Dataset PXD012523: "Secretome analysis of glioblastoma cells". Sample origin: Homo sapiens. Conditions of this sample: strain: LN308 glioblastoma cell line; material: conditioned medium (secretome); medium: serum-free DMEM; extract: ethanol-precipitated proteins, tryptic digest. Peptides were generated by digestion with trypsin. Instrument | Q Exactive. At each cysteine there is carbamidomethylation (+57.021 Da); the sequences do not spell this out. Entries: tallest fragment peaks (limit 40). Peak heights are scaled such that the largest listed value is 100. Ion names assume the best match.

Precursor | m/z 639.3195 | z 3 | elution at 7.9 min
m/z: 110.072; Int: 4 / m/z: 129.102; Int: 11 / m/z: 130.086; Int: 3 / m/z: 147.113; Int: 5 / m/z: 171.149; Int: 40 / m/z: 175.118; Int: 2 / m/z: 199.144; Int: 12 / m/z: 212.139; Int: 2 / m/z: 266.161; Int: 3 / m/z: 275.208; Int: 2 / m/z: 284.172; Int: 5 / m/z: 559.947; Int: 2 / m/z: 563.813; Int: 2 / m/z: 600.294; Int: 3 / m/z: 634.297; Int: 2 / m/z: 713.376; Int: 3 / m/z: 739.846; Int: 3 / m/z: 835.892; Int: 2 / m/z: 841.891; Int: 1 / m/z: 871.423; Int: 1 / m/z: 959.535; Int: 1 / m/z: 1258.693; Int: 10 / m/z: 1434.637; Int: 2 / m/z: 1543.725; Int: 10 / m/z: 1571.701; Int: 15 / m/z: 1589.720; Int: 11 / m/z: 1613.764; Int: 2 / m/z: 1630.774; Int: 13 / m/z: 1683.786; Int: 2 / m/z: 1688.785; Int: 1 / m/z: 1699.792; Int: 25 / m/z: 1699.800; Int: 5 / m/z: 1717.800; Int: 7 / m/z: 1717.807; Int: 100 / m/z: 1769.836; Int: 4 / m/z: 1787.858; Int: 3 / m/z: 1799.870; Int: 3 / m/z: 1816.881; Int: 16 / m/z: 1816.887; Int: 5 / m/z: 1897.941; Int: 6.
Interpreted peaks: 1717.81 -> y14, 171.15 -> a2, 1816.88 -> y15, 1630.77 -> y13, 199.14 -> b2, 129.10 -> y1-H2O, 147.11 -> y1, 1699.80 -> y14-H2O, 284.17 -> y2, 110.07 -> H immonium, 1769.84 -> b15, 130.09 -> y1-NH3, 713.38 -> y6, 266.16 -> y2-H2O, 563.81 -> y9²⁺
Best hit: VVSSCQEKREPQGFHK
Match confidence: 99%
Other contenders: -
Formula: C81H130N26O26S
Monoisotopic mass: 1914.9370 Da
Mass error: -0.2 ppm
Share of listed intensity explained: 65%
Bond coverage: 7 of 15
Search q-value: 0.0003
Precursor neutral mass: 1914.937 Da
Stretches of unproven order: S4-E7, K8-E10, P11-F14